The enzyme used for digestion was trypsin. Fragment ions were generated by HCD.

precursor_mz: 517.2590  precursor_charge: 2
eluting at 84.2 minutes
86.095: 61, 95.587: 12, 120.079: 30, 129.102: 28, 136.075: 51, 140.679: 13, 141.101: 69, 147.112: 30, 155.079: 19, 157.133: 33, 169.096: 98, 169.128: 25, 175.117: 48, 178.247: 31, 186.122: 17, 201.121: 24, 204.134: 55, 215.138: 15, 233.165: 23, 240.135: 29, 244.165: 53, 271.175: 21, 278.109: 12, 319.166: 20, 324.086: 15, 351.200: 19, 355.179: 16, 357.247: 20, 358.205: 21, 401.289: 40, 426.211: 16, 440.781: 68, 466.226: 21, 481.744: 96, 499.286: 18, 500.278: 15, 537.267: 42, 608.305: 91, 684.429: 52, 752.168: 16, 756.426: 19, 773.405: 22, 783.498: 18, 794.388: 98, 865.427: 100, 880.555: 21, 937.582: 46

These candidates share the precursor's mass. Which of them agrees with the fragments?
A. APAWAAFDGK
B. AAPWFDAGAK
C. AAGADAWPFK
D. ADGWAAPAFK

Candidate A. The matched b and y ions number 12 for A, 6 for B, 2 for C and 2 for D.

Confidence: firm, 99%
Identified fragments: 120.079 = F immonium, 129.102 = y1-H2O+, 141.101 = a2+, 147.112 = y1+, 169.096 = b2+, 186.122 = y2-H2O+, 204.134 = y2+, 240.135 = b3+, 319.166 = y3+, 355.179 = int PAW, 426.211 = b4+, 466.226 = y4+, 481.744 = y9++, 537.267 = y5+, 608.305 = y6+, 794.388 = y7+, 865.427 = y8+